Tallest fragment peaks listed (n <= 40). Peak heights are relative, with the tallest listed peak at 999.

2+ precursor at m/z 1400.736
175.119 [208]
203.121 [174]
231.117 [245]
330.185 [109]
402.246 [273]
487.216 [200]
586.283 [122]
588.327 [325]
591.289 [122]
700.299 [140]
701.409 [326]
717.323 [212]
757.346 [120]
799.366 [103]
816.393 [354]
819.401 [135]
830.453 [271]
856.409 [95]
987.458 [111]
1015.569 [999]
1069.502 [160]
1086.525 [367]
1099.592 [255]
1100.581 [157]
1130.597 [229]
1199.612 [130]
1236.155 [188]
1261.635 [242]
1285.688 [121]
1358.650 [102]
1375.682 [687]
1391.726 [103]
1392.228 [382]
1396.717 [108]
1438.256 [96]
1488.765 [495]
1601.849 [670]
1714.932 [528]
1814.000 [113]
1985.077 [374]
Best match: MVVTGDNVGNVILLNMDGKELWNLR (prob. 0.99)
Mods: none; Theoretical neutral mass: 2799.4412 Da; Backbone bonds with an ion: 18 of 24; Source protein: DNA damage-binding protein 2 (DDB2, Q92466); Position in protein: 215-239; Species: Homo sapiens; Neutral mass: 2799.457 Da
Ion assignments:
175.119,y1
203.121,a2
231.117,b2
330.185,b3
402.246,y3
588.327,y4
700.299,b7-NH3
701.409,y5
717.323,b7
799.366,b8-NH3
816.393,b8
830.453,y6
987.458,b10
1015.569,y8
1069.502,b11-NH3
1086.525,b11
1099.592,y19++
1130.597,y9
1199.612,b12
1261.635,y10
1358.650,y11-NH3
1375.682,y11
1391.726,precursor-H2O++
1392.228,precursor-NH3++
1488.765,y12
1601.849,y13
1714.932,y14
1814.000,y15
1985.077,y17

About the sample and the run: The sample analysed here came from Homo sapiens. The peptides result from digestion with trypsin. The technique used to fragment the peptides was HCD.